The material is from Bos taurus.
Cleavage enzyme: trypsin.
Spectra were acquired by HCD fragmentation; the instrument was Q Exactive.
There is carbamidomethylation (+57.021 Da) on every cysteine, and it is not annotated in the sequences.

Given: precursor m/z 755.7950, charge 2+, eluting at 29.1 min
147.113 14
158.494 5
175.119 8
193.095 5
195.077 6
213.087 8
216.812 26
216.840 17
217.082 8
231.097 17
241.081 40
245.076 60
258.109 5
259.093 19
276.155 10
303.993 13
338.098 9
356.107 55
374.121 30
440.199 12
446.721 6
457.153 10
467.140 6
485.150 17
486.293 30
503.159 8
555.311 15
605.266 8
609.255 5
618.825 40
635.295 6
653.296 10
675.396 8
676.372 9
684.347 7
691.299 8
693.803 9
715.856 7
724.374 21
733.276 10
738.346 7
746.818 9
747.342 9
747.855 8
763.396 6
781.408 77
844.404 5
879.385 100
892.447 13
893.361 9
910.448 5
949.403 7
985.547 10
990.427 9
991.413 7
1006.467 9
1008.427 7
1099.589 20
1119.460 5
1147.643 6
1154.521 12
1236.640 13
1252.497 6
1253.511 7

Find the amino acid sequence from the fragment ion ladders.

The neutral mass calculated from the precursor m/z 755.7950 and charge 2+ is 1509.575 Da.

The y-ion series, read from the C-terminus, with a start of 19.018 (water plus a proton):
y1 147.113: +128.095 = K
y2 276.155: +129.042 = E
y4 486.293: +210.138 = a gap that could be L/I + P
y5 653.296: +167.003 = S(+79.97)
y7 879.385: +226.089 = a gap that could be E + P
y8 1008.427: +129.042 = E
y10 1252.497: +244.070 = a gap that could be D + E, or M(+15.99) + P
Spacing between the final y ion and MH+: 258.09 = a gap consistent with E + E

We read the b series from the N-terminus, starting from a proton (1.007):
b2 259.093: +258.086 = a gap consistent with E + E
b3 374.121: +115.028 = D
b4 503.159: +129.038 = E

Together the steps give <gap 258.086>DEE<gap 226.089>S[Phospho]<gap 210.138>EK, with each open stretch written as its mass.

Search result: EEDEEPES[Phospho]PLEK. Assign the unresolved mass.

- EE: calculated 258.085, observed 258.086
- PE: calculated 226.095, observed 226.089
- PL: calculated 210.137, observed 210.138
Total: 1509.576 Da calculated, 1509.575 Da from the precursor.

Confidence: 0.99
Peaks accounted for:
147.113: y1+
217.082: internal-ED-CO
231.097: a2+
241.081: b2-H2O+
245.076: internal-ED
259.093: b2+
276.155: y2+
356.107: b3-H2O+
374.121: b3+
440.199: y7++
485.150: b4-H2O+
486.293: y4+
503.159: b4+
555.311: y5-H3PO4+
653.296: y5+
733.276: internal-PES[Phospho]PLE
781.408: y7-H3PO4+
879.385: y7+
910.448: y8-H3PO4+
990.427: y8-H2O+
1008.427: y8+
1119.460: y9-H2O+
1154.521: y10-H3PO4+
1252.497: y10+
1253.511: y10+ 13C